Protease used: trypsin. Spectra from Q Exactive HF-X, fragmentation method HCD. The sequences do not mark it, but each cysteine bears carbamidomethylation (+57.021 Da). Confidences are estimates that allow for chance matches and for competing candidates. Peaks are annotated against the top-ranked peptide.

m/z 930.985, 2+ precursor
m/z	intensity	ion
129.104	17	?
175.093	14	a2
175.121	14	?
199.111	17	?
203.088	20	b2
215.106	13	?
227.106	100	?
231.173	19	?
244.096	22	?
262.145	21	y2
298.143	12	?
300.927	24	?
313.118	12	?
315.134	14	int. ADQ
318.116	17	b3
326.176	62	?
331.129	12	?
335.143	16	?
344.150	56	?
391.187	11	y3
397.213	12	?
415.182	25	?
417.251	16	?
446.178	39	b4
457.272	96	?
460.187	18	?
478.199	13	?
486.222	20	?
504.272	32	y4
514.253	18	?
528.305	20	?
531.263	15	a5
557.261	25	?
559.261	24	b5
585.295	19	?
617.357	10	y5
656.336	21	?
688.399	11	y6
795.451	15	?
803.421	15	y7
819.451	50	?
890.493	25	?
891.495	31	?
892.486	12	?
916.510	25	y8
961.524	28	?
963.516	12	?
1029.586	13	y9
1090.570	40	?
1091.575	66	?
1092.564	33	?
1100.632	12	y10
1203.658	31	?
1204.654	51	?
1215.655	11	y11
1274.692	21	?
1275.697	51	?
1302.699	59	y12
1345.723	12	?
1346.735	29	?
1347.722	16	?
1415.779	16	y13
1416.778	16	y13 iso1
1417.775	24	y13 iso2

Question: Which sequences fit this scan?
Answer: MADQISDAILDAILEKD - 0.99

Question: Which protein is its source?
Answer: S-adenosylmethionine synthase (metK, A0A1D2LKG8, Brochothrix thermosphacta), residues 21 to 37.

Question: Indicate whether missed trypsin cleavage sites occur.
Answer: The count is 1, after K16.

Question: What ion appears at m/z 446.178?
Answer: Peak at m/z 446.178, assigned b4: the first 4 residues (MADQ), charge 1+.

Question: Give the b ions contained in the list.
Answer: b2, b3, b4 and b5.